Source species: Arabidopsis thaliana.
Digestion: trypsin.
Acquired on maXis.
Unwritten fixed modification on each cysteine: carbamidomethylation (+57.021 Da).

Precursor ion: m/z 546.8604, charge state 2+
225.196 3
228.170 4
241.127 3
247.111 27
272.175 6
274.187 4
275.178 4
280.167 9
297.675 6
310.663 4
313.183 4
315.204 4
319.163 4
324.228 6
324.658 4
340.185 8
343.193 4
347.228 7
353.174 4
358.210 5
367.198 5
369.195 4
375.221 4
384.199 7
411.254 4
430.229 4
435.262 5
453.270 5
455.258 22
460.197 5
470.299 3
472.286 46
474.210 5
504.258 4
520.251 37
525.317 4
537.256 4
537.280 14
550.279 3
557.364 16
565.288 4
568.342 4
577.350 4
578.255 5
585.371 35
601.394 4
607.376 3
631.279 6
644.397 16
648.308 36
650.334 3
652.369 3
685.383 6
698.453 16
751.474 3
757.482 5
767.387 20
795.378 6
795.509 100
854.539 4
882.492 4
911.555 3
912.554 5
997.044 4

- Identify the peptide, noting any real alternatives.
  LAIPIIPTVR
Estimated confidence: confident, 99%
Could also be: nothing close

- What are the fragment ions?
  274.187	y2
324.228	IPI internal
358.210	y3-NH3
455.258	y4-NH3
472.286	y4
568.342	y5-NH3
585.371	y5
698.453	y6
795.509	y7

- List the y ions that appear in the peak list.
  y2, y4, y5, y6 and y7.

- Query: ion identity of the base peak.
  It is y7 at m/z 795.509: the last 7 residues (PIIPTVR), charge 1+.

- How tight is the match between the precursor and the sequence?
  m/z (calc) = 546.8606; error = -0.4 ppm.